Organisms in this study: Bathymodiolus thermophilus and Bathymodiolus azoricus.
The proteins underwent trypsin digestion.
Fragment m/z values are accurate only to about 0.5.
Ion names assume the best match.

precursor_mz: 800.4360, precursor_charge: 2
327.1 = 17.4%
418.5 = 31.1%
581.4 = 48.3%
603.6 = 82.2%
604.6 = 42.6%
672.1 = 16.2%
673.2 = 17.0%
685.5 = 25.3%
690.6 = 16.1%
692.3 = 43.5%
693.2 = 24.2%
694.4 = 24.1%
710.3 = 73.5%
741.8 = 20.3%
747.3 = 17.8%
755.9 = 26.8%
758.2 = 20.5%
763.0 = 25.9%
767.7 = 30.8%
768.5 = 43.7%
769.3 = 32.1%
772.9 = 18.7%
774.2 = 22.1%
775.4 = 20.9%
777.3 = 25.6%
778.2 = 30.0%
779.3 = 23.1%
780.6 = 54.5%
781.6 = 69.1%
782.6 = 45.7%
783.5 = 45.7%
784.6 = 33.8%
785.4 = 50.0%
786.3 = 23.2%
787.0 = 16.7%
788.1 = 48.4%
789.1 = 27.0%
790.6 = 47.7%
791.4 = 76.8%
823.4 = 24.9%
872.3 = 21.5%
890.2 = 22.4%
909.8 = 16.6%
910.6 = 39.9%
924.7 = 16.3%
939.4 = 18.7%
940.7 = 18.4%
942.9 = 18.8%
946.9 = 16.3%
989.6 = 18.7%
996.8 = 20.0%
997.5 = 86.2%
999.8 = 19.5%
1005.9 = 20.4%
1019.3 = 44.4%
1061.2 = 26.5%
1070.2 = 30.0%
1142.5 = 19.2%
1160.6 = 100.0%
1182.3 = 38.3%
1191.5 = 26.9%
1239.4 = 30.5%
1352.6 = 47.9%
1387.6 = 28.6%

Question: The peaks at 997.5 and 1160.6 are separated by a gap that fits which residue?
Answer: Spacing 163.1 -> tyrosine (Y), residue mass 163.1.

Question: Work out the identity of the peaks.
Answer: 418.5 (y4) | 581.4 (y5) | 710.3 (y6) | 823.4 (y7) | 910.6 (y8) | 997.5 (y9) | 1160.6 (y10) | 1387.6 (y12) | 327.1 (b3) | 690.6 (b6) | 777.3 (b7) | 1239.4 (b11) | 1352.6 (b12) | 1142.5 (y10-H2O) | 673.2 (b6-NH3) | 791.4 (precursor-H2O²⁺)

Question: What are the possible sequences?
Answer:
- VINLYSSLEYGLTK | almost certain

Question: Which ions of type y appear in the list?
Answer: y4, y5, y6, y7, y8, y9, y10 and y12.

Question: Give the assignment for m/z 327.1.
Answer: The identity of the m/z 327.1 peak is b3: the first 3 residues (VIN), charge 1+.

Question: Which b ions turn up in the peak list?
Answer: b3, b6, b7, b11 and b12.